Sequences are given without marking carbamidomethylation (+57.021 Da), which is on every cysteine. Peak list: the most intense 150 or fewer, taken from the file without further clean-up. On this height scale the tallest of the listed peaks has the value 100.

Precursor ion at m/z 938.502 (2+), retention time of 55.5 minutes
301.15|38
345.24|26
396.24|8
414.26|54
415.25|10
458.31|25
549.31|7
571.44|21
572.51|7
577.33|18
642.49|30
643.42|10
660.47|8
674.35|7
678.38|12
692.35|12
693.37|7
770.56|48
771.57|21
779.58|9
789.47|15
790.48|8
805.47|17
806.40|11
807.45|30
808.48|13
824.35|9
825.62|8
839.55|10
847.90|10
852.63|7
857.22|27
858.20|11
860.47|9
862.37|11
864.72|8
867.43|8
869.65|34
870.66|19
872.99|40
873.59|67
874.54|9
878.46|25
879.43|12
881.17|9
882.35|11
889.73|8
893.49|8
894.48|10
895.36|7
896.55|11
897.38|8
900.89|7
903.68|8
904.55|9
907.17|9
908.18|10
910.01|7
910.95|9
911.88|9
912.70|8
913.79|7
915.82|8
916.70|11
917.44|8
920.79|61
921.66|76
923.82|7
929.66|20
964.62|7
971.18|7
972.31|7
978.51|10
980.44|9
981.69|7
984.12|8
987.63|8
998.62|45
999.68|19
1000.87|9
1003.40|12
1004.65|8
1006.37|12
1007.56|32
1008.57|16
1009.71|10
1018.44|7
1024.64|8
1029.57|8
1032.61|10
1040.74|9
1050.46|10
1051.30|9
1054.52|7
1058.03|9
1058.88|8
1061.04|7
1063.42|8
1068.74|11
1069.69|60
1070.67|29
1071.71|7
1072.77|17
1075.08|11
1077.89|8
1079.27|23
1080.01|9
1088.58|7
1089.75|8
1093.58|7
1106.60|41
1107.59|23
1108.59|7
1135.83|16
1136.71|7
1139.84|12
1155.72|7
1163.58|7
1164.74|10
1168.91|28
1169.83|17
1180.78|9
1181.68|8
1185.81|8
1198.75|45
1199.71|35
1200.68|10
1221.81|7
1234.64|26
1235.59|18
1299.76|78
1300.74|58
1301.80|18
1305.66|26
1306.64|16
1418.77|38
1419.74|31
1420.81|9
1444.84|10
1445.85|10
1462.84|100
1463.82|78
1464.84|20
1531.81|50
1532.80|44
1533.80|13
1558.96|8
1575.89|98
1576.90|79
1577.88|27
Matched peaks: 345.24 -> y3 +GRL | 458.31 -> y4 +I | 571.44 -> y5 +L | 642.49 -> y6 +A | 770.56 -> y7 +Q | 869.65 -> y8 +V | 998.62 -> y9 +E | 1069.69 -> y10 +A | 1198.75 -> y11 +E | 1299.76 -> y12 +T | 1462.84 -> y13 +Y | 1575.89 -> y14 +L | 857.22 -> y15^2+ +H | 301.15 -> b2 +YH | 414.26 -> b3 +L | 577.33 -> b4 +Y | 678.38 -> b5 +T | 807.45 -> b6 +E | 878.46 -> b7 +A | 1007.56 -> b8 +E | 1106.60 -> b9 +V | 1234.64 -> b10 +Q | 1305.66 -> b11 +A | 1418.77 -> b12 +L | 1531.81 -> b13 +I | 872.99 -> b15^2+ +GR | 852.63 -> y8-NH3 | 1444.84 -> y13-H2O | 396.24 -> b3-H2O | 789.47 -> b6-H2O | 860.47 -> b7-H2O | 1088.58 -> b9-H2O | 549.31 -> a4 | 929.66 -> precursor-H2O^2+ | 415.25 -> b3 isotope | 572.51 -> y5 isotope | 643.42 -> y6 isotope | 771.57 -> y7 isotope | 790.48 -> b6-H2O isotope | 808.48 -> b6 isotope | 870.66 -> y8 isotope | 879.43 -> b7 isotope | 999.68 -> y9 isotope | 1008.57 -> b8 isotope | 1070.67 -> y10 isotope | 1107.59 -> b9 isotope | 1199.71 -> y11 isotope | 1235.59 -> b10 isotope | 1300.74 -> y12 isotope | 1306.64 -> b11 isotope | 1419.74 -> b12 isotope | 1463.82 -> y13 isotope | 1532.80 -> b13 isotope | 1576.90 -> y14 isotope
Rank 1: YHLYTEAEVQALIGRL (secure)
Modifications: none
Formula: C86H134N22O25
Bond coverage: 14 of 15
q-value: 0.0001
From protein: Proteasome subunit alpha type (CHLRE_17g724350v5, A8J6K9)
Taxon: Chlamydomonas reinhardtii
Residues whose order the peaks leave open: G14-R15

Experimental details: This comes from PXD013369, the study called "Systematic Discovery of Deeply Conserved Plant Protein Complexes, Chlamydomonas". The sample was taken from Chlamydomonas reinhardtii. Sample details: run type: fraction series; material: whole cells; fraction: 50. The digestion used trypsin. Fragmentation was done with CID. Low-resolution MS/MS; allow 0.5 m/z on fragment masses.